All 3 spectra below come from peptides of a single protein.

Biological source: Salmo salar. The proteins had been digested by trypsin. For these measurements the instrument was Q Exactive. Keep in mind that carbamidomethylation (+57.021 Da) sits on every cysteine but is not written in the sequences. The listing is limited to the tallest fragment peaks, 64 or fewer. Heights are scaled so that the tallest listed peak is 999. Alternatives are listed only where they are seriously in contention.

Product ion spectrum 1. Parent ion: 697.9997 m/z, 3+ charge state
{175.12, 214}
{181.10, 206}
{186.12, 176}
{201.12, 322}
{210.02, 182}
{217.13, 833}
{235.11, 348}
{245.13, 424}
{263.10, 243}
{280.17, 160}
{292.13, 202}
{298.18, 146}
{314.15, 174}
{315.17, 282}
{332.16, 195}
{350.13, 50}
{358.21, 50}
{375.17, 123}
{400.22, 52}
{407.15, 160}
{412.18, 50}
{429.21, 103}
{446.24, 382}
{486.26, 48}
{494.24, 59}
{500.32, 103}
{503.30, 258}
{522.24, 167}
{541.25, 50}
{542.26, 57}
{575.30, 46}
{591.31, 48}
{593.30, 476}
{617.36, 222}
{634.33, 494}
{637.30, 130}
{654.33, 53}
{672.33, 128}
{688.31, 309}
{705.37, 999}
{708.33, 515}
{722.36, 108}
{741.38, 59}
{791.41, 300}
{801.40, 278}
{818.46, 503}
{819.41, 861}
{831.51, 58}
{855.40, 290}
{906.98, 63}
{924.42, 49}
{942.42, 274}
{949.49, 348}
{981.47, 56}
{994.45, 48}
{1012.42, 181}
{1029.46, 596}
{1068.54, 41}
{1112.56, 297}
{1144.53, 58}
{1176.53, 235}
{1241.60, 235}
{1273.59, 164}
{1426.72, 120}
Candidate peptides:
  KMDFPSIPFSSFDFNQGK: 99%
Peak annotations:
{175.12, 214} "n/a"
{181.10, 206} "n/a"
{186.12, 176} "y2-H2O"
{201.12, 322} "n/a"
{210.02, 182} "n/a"
{217.13, 833} "n/a"
{235.11, 348} "n/a"
{245.13, 424} "n/a"
{263.10, 243} "n/a"
{280.17, 160} "internal PSI-H2O"
{292.13, 202} "n/a"
{298.18, 146} "internal PSI"
{314.15, 174} "internal FPS-H2O"
{315.17, 282} "y3-NH3"
{332.16, 195} "internal FPS"
{350.13, 50} "internal SFD"
{358.21, 50} "internal IPF"
{375.17, 123} "b3"
{400.22, 52} "n/a"
{407.15, 160} "n/a"
{412.18, 50} "n/a"
{429.21, 103} "y4-NH3"
{446.24, 382} "y4"
{486.26, 48} "n/a"
{494.24, 59} "a4"
{500.32, 103} "n/a"
{503.30, 258} "n/a"
{522.24, 167} "b4"
{541.25, 50} "n/a"
{542.26, 57} "n/a"
{575.30, 46} "n/a"
{591.31, 48} "n/a"
{593.30, 476} "y5"
{617.36, 222} "n/a"
{634.33, 494} "n/a"
{637.30, 130} "y11(2+)"
{654.33, 53} "n/a"
{672.33, 128} "n/a"
{688.31, 309} "b6-H2O"
{705.37, 999} "n/a"
{708.33, 515} "y6"
{722.36, 108} "n/a"
{741.38, 59} "n/a"
{791.41, 300} "a7"
{801.40, 278} "b7-H2O"
{818.46, 503} "n/a"
{819.41, 861} "b7"
{831.51, 58} "n/a"
{855.40, 290} "y7"
{906.98, 63} "n/a"
{924.42, 49} "y8-H2O"
{942.42, 274} "n/a"
{949.49, 348} "n/a"
{981.47, 56} "n/a"
{994.45, 48} "n/a"
{1012.42, 181} "n/a"
{1029.46, 596} "y9"
{1068.54, 41} "n/a"
{1112.56, 297} "n/a"
{1144.53, 58} "n/a"
{1176.53, 235} "y10"
{1241.60, 235} "n/a"
{1273.59, 164} "y11"
{1426.72, 120} "n/a"
Probably mixed in: YQDFLGKEYMIAMQSLR, charge 3, m/z 698.35; its peaks: y1 (175.12) | b2 (292.13) | b3 (407.15) | y4 (503.30) | y5 (634.33) | y6 (705.37) | y7 (818.46) | y8 (949.49) | y9 (1112.56) | b9 (1144.53) | y10 (1241.60) | y12 (1426.72)

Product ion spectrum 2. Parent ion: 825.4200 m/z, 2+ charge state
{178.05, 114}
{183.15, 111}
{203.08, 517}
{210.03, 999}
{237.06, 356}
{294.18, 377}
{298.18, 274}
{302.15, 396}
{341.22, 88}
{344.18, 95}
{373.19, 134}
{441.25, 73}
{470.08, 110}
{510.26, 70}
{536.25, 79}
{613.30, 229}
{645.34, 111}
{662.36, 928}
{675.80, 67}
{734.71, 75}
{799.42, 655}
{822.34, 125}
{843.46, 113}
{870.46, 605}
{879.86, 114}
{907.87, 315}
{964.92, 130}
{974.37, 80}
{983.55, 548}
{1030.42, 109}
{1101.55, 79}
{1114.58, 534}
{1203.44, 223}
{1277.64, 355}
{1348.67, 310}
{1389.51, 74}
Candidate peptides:
  MAVAYMLAHPYGVAR: 99%
Peak annotations:
{178.05, 114} "n/a"
{183.15, 111} "n/a"
{203.08, 517} "b2"
{210.03, 999} "n/a"
{237.06, 356} "n/a"
{294.18, 377} "n/a"
{298.18, 274} "n/a"
{302.15, 396} "b3"
{341.22, 88} "n/a"
{344.18, 95} "n/a"
{373.19, 134} "b4"
{441.25, 73} "n/a"
{470.08, 110} "n/a"
{510.26, 70} "n/a"
{536.25, 79} "b5"
{613.30, 229} "n/a"
{645.34, 111} "y6-NH3"
{662.36, 928} "y6"
{675.80, 67} "n/a"
{734.71, 75} "n/a"
{799.42, 655} "y7"
{822.34, 125} "n/a"
{843.46, 113} "n/a"
{870.46, 605} "y8"
{879.86, 114} "n/a"
{907.87, 315} "n/a"
{964.92, 130} "n/a"
{974.37, 80} "n/a"
{983.55, 548} "y9"
{1030.42, 109} "n/a"
{1101.55, 79} "n/a"
{1114.58, 534} "y10"
{1203.44, 223} "n/a"
{1277.64, 355} "y11"
{1348.67, 310} "y12"
{1389.51, 74} "n/a"

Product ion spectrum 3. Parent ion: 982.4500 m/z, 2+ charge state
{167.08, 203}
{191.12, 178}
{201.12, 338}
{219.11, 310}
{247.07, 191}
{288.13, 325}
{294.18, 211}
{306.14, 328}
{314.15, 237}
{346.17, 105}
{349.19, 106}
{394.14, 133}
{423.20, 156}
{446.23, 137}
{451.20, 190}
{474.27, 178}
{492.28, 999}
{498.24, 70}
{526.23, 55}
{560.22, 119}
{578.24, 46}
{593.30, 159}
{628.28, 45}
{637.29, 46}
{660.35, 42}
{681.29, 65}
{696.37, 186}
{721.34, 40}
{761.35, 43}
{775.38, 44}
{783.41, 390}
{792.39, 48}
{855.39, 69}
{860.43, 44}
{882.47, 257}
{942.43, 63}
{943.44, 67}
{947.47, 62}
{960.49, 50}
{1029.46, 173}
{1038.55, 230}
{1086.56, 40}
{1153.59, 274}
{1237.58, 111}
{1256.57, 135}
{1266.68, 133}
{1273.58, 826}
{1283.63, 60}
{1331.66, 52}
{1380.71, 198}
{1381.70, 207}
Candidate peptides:
  MDFPSIPFSSFDFNQGK: 99%
Peak annotations:
{167.08, 203} "n/a"
{191.12, 178} "n/a"
{201.12, 338} "n/a"
{219.11, 310} "n/a"
{247.07, 191} "b2"
{288.13, 325} "n/a"
{294.18, 211} "n/a"
{306.14, 328} "n/a"
{314.15, 237} "n/a"
{346.17, 105} "n/a"
{349.19, 106} "n/a"
{394.14, 133} "b3"
{423.20, 156} "n/a"
{446.23, 137} "n/a"
{451.20, 190} "n/a"
{474.27, 178} "n/a"
{492.28, 999} "n/a"
{498.24, 70} "n/a"
{526.23, 55} "n/a"
{560.22, 119} "b5-H2O"
{578.24, 46} "n/a"
{593.30, 159} "y5"
{628.28, 45} "n/a"
{637.29, 46} "y11(2+)"
{660.35, 42} "n/a"
{681.29, 65} "internal PFSSFD"
{696.37, 186} "n/a"
{721.34, 40} "n/a"
{761.35, 43} "n/a"
{775.38, 44} "n/a"
{783.41, 390} "n/a"
{792.39, 48} "n/a"
{855.39, 69} "y7"
{860.43, 44} "n/a"
{882.47, 257} "n/a"
{942.43, 63} "y8"
{943.44, 67} "y8 isotope"
{947.47, 62} "n/a"
{960.49, 50} "n/a"
{1029.46, 173} "y9"
{1038.55, 230} "n/a"
{1086.56, 40} "n/a"
{1153.59, 274} "n/a"
{1237.58, 111} "n/a"
{1256.57, 135} "b11"
{1266.68, 133} "n/a"
{1273.58, 826} "y11"
{1283.63, 60} "n/a"
{1331.66, 52} "n/a"
{1380.71, 198} "n/a"
{1381.70, 207} "n/a"
Probably mixed in: AFSYINLDGVVSGFPTFK, charge 2, m/z 981.51; its peaks: b2 (219.11) | y2 (294.18) | b3 (306.14) | y4 (492.28) | y6 (696.37) | y7 (783.41) | y8 (882.47) | y11 (1153.59) | y12 (1266.68) | y13 (1380.71)

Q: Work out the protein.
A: Alpha-amylase (LOC100136478, A0ABM3EGJ1).

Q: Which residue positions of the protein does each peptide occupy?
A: KMDFPSIPFSSFDFNQGK (139-156), MDFPSIPFSSFDFNQGK (140-156), MAVAYMLAHPYGVAR (339-353).

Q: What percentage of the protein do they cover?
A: Out of 506 residues, 33; that is 7%.